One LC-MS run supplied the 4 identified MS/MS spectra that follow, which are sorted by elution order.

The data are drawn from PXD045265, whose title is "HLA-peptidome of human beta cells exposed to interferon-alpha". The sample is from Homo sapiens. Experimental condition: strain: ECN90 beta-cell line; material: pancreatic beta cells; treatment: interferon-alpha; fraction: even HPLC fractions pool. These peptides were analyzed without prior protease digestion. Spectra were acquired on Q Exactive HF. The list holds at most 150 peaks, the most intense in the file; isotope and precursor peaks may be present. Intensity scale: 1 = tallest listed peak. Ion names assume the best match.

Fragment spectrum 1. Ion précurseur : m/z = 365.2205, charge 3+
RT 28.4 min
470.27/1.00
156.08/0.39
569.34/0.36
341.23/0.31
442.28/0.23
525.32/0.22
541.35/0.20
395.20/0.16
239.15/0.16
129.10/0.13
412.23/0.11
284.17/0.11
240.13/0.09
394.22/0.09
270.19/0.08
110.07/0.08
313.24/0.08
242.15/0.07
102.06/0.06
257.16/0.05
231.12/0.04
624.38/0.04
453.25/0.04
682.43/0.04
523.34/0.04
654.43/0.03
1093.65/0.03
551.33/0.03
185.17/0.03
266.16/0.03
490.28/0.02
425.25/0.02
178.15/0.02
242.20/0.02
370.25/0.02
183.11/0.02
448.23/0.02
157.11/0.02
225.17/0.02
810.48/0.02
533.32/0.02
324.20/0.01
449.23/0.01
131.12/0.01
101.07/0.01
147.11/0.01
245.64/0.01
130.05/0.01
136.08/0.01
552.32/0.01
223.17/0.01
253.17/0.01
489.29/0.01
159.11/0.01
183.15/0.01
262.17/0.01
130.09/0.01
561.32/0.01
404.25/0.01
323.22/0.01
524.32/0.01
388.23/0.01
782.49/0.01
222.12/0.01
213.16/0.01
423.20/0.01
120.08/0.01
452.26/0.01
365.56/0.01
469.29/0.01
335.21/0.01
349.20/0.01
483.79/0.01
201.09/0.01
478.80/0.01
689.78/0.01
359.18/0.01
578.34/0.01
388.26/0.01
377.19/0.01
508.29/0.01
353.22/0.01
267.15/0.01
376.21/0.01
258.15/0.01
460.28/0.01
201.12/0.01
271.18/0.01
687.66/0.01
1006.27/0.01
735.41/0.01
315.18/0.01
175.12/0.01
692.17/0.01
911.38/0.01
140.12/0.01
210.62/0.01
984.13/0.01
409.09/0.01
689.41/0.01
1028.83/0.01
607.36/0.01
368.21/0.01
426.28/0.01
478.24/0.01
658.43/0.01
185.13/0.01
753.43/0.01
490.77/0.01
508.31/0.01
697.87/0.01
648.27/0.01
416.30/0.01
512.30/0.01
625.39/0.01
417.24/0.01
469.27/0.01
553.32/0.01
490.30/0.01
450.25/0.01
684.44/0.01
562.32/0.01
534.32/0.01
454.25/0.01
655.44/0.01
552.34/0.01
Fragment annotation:
y1 +H	156.08
y2 +K	284.17
y3 +Q	412.23
y4 +I	525.32
y5 +V	624.38
y6 +E	753.43
b2 +RL	270.19
b3 +A	341.23
b4 +E	470.27
b5 +V	569.34
b6 +I	682.43
b7 +Q	810.48
y2-18	266.16
y2-17	267.15
y3-18	394.22
y3-17	395.20
y4-17	508.29
y5-17	607.36
y6-18	735.41
y6-18^2+	368.21
b2-17	253.17
b3-18	323.22
b3-17	324.20
b4-18	452.26
b4-17	453.25
b5-18	551.33
b5-17	552.32
a2	242.20
a3	313.24
a4	442.28
a5	541.35
a6	654.43
a7	782.49
precursor	1093.65
int(LA)	185.13
int(VI-28)	185.17
int(AE)	201.09
int(VI)	213.16
int(IQ)	242.15
int(QK)	257.16
int(IQK)	370.25
immonium Q	101.07
immonium E	102.06
immonium H	110.07
b4-17 M+1	454.25
b5-18 M+1	552.34
b5-17 M+1	553.32
y5 M+1	625.39
a6 M+1	655.44
Best match: RLAEVIQKH
Estimated confidence: high
Other possibilities: n/a
Intensity explained: 80% | Backbone bonds with an ion: 7 of 8 | Order not fixed by the main ion series: R1-L2

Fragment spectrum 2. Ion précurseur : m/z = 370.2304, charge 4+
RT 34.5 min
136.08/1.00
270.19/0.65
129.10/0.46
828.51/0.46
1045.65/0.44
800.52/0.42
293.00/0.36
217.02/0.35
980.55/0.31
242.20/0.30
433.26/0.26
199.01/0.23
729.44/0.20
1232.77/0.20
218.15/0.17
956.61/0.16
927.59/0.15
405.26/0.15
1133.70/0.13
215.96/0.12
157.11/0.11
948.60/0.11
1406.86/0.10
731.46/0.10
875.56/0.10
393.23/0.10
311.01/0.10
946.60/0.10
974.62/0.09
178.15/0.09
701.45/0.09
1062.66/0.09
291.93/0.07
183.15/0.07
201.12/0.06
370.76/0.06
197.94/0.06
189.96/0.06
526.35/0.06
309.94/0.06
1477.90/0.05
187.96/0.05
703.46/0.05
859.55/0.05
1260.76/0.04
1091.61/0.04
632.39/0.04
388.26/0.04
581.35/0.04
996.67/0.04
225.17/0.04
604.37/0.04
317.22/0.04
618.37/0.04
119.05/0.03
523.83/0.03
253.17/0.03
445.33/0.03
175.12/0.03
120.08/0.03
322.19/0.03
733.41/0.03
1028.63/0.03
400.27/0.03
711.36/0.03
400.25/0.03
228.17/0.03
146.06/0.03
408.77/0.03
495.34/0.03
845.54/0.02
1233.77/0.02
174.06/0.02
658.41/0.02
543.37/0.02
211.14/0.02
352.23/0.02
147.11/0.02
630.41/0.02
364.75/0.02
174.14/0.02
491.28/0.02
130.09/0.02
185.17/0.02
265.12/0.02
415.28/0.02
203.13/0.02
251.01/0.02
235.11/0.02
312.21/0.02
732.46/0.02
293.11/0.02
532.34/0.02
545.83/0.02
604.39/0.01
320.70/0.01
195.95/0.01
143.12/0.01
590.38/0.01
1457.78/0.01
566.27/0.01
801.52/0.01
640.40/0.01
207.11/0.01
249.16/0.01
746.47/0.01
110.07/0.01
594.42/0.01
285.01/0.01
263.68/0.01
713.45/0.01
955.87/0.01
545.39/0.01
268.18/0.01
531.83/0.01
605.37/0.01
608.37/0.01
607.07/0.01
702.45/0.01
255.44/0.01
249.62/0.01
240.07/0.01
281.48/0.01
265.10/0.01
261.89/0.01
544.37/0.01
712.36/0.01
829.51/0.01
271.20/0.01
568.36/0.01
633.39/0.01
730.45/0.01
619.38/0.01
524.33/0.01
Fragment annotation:
y2 +KA	218.15
y3 +V	317.22
y4 +A	388.26
y8	948.60
y9 +P	1045.65
b2 +RL	270.19
b3 +Y	433.26
b6^2+ +PLR	400.25
b7 +K	927.59
b8^2+ +Y	545.83
b9^2+ +A	581.35
b10 +V	1260.76
y2-17	201.12
y9-17	1028.63
b2-17	253.17
a2	242.20
a3	405.26
a10	1232.77
precursor	1477.90
int(PLRK)	495.34
int(PLRKY)	658.41
int(PLRKYA)	729.44
immonium Y	136.08
b2 M+1	271.20
int(PLRKYA) M+1	730.45
a10 M+1	1233.77
Best match: RLYPLRKYAVKA
Estimated confidence: high
Other possibilities: n/a
Intensity explained: 41% | Backbone bonds with an ion: 8 of 11 | Order not fixed by the main ion series: R1-L2, L5-R6, K11-A12

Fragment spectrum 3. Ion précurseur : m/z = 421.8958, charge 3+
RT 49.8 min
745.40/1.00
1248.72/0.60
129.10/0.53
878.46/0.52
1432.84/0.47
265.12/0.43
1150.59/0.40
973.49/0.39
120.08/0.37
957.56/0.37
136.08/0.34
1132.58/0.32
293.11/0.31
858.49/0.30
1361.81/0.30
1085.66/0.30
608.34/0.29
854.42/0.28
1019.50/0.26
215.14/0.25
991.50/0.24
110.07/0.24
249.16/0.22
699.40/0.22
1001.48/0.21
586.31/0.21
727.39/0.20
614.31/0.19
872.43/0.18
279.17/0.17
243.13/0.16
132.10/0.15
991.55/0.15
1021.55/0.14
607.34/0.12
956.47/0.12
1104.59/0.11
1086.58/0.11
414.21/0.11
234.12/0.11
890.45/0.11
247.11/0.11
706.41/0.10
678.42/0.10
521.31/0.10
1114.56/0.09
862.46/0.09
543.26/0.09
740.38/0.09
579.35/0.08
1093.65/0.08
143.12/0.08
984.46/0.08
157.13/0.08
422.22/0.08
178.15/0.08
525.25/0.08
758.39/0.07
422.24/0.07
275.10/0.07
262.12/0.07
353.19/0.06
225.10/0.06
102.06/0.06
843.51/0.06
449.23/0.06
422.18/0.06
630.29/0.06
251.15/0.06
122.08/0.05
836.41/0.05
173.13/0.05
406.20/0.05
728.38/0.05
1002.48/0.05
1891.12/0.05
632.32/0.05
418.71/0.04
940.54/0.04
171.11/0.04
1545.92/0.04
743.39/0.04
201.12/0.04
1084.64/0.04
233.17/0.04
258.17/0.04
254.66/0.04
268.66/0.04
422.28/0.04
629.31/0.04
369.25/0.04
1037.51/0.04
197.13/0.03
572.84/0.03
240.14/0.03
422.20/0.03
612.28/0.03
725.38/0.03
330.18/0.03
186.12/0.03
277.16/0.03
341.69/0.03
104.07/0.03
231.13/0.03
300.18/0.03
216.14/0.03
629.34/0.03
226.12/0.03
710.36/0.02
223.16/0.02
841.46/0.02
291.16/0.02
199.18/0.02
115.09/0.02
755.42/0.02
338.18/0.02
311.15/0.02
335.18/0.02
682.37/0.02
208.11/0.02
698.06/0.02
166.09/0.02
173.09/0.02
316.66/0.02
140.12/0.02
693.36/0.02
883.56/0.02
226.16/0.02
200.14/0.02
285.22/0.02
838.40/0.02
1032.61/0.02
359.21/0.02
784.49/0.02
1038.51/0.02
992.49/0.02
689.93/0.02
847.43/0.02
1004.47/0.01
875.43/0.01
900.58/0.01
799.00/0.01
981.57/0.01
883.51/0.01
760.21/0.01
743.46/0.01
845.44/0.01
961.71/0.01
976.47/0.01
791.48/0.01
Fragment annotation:
y1 +I	132.10
y2 +F	279.17
y4 +KN	521.31
y5 +S	608.34
y6 +H	745.40
y7 +I	858.49
y8 +Y	1021.55
y9 +E	1150.59
b2 +IE	243.13
b3 +Y	406.20
b9	1132.58
y6-18	727.39
y6-17	728.38
y7-17	841.46
a2	215.14
a9	1104.59
int(SKN)	330.18
int(HSK-18)	335.18
int(IHS)	338.18
int(HSK)	353.19
int(YIH)	414.21
int(EYIH)	543.26
immonium E	102.06
immonium H	110.07
immonium F	120.08
immonium Y	136.08
Best match: IEYIHSKNFI
Estimated confidence: high
Other possibilities: n/a
Intensity explained: 32% | Backbone bonds with an ion: 8 of 9 | Order not fixed by the main ion series: K7-N8

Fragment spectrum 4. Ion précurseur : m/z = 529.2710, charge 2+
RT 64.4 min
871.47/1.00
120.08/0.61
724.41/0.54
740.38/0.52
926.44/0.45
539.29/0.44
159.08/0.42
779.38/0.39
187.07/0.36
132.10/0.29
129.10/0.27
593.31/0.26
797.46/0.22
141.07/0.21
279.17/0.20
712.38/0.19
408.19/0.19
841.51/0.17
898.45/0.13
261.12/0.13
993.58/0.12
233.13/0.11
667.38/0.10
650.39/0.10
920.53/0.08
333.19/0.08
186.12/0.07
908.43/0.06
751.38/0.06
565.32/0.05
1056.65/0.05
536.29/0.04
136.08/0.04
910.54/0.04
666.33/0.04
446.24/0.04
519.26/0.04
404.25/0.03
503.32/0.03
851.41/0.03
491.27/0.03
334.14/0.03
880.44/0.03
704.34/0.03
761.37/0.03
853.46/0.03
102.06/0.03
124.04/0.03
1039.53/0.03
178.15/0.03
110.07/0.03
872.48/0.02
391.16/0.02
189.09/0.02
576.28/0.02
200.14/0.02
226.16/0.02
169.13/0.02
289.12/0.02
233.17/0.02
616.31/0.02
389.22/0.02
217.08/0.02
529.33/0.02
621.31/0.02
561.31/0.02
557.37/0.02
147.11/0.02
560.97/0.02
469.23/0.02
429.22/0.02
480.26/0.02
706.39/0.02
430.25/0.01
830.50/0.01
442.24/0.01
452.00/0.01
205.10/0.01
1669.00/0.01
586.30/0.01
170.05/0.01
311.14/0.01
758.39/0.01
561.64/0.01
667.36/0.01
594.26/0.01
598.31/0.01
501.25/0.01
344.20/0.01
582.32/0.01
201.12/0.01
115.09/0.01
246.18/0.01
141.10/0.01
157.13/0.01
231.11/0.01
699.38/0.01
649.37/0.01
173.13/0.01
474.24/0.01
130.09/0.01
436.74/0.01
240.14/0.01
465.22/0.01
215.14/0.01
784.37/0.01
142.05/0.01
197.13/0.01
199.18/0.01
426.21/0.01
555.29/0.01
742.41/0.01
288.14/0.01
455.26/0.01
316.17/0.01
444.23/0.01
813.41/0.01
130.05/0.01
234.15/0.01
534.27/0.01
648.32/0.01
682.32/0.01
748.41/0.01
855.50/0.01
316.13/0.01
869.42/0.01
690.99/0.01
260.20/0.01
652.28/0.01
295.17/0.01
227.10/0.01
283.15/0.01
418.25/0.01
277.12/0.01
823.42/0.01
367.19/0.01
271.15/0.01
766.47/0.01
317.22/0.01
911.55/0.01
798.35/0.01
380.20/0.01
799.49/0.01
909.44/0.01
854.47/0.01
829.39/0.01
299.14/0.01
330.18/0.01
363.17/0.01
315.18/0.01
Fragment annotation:
y1 +I	132.10
y2 +F	279.17
y3 +Y	442.24
y4 +P	539.29
y5 +K	667.38
y6 +G	724.41
y7 +F	871.47
b2 +GE	187.07
b3 +F	334.14
b4 +G	391.16
b5 +K	519.26
b6 +P	616.31
b7 +Y	779.38
b8 +F	926.44
b3-18	316.13
b5-18	501.25
b6-18	598.31
b7-18	761.37
b8-18	908.43
a2	159.08
a4	363.17
a7	751.38
a8	898.45
int(GK)	186.12
int(FG)	205.10
int(KP)	226.16
int(PY)	261.12
int(EF)	277.12
int(YF-28)	283.15
int(YF)	311.14
int(FGK)	333.19
int(KPY)	389.22
int(PYF)	408.19
int(FGKP)	430.25
int(GKPY)	446.24
int(KPYF)	536.29
immonium E	102.06
immonium F	120.08
immonium Y	136.08
y7 M+1	872.48
b8-18 M+1	909.44
Best match: GEFGKPYFI
Estimated confidence: high
Other possibilities: n/a
Intensity explained: 62% | Backbone bonds with an ion: 7 of 8 | Order not fixed by the main ion series: G1-E2